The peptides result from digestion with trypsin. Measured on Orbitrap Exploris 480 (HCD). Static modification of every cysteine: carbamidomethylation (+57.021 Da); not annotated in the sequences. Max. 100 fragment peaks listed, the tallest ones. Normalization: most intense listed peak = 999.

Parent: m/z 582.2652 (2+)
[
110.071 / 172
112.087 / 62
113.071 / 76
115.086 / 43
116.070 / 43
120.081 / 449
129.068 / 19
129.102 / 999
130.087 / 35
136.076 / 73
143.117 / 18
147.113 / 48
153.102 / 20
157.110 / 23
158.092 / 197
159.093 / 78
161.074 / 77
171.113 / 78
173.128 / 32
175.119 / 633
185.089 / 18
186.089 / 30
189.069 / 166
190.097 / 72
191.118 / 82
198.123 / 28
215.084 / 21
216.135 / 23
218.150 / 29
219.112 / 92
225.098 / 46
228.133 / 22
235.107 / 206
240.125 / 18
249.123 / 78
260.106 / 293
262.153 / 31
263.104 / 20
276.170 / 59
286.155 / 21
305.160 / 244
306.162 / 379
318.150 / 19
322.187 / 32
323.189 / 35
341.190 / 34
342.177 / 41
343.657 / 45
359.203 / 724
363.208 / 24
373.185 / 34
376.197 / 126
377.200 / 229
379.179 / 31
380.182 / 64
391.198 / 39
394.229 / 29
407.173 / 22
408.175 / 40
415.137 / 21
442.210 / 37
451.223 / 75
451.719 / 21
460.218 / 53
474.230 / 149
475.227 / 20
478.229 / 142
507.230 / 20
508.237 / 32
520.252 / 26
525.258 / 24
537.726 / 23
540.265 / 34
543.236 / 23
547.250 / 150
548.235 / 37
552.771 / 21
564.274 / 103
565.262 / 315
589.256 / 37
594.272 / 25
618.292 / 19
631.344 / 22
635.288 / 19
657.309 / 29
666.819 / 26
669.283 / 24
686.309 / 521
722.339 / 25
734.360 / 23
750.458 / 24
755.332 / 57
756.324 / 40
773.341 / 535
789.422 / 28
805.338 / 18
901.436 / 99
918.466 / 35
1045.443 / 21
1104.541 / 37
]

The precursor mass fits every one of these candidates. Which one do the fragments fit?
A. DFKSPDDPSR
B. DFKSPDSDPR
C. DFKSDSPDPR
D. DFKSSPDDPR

It is A, DFKSPDDPSR. Matching the b and y ions to the spectrum gives 14 for A, 11 for B, 9 for C and 10 for D.

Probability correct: 99%
Fragment ions: immonium R-17 = 112.087, immonium F = 120.081, y1-18 = 157.110, y1-17 = 158.092, y1 = 175.119, internal-KS-18 = 198.123, internal-KS = 216.135, a2 = 235.107, y2 = 262.153, b2 = 263.104, internal-FK = 276.170, y3-18 = 341.190, y3-17 = 342.177, y6^2+ = 343.657, y3 = 359.203, b3-18 = 373.185, b3 = 391.198, y8^2+ = 451.223, b4-18 = 460.218, y4 = 474.230, b4 = 478.229, y5 = 589.256, y6-17 = 669.283, y6 = 686.309, y7-18 = 755.332, y7 = 773.341, b7 = 805.338, y8 = 901.436